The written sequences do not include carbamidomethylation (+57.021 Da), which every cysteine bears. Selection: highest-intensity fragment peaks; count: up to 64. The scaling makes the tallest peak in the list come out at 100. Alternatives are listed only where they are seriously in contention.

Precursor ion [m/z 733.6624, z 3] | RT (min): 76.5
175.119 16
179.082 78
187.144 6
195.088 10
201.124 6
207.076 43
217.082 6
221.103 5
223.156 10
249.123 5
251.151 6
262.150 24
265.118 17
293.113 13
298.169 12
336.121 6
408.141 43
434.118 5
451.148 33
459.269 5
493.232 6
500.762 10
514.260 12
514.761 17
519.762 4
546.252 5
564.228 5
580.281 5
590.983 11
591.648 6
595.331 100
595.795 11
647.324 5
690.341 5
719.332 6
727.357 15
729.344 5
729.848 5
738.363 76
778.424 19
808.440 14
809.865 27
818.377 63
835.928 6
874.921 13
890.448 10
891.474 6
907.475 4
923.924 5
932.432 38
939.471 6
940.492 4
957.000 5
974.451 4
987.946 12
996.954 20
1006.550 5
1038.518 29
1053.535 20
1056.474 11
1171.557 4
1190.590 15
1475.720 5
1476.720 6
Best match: [+43.0058]-YEDICPSTHNMNVPHVSR, medium, 80%
Precursor neutral mass: 2197.965 Da
Fragment annotation:
175.119 16 y1
179.082 78 a1
187.144 6 n/a
195.088 10 n/a
201.124 6 n/a
207.076 43 b1
217.082 6 n/a
221.103 5 n/a
223.156 10 n/a
249.123 5 n/a
251.151 6 n/a
262.150 24 y2
265.118 17 n/a
293.113 13 n/a
298.169 12 y5 2+
336.121 6 b2
408.141 43 n/a
434.118 5 n/a
451.148 33 b3
459.269 5 n/a
493.232 6 n/a
500.762 10 n/a
514.260 12 n/a
514.761 17 n/a
519.762 4 n/a
546.252 5 n/a
564.228 5 b4
580.281 5 n/a
590.983 11 n/a
591.648 6 n/a
595.331 100 y5
595.795 11 y10 2+
647.324 5 n/a
690.341 5 n/a
719.332 6 n/a
727.357 15 n/a
729.344 5 n/a
729.848 5 y13-NH3 2+
738.363 76 y13 2+
778.424 19 n/a
808.440 14 y7
809.865 27 y14-NH3 2+
818.377 63 y14 2+
835.928 6 n/a
874.921 13 y15 2+
890.448 10 n/a
891.474 6 n/a
907.475 4 n/a
923.924 5 y16-NH3 2+
932.432 38 y16 2+
939.471 6 y8
940.492 4 n/a
957.000 5 n/a
974.451 4 n/a
987.946 12 y17-H2O 2+
996.954 20 y17 2+
1006.550 5 n/a
1038.518 29 n/a
1053.535 20 y9
1056.474 11 n/a
1171.557 4 n/a
1190.590 15 y10
1475.720 5 y13
1476.720 6 y13 iso1

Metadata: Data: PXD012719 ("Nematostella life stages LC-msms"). Sample origin: Nematostella vectensis. Proteins were subjected to digestion with trypsin. MS/MS on Q Exactive, fragmentation by HCD.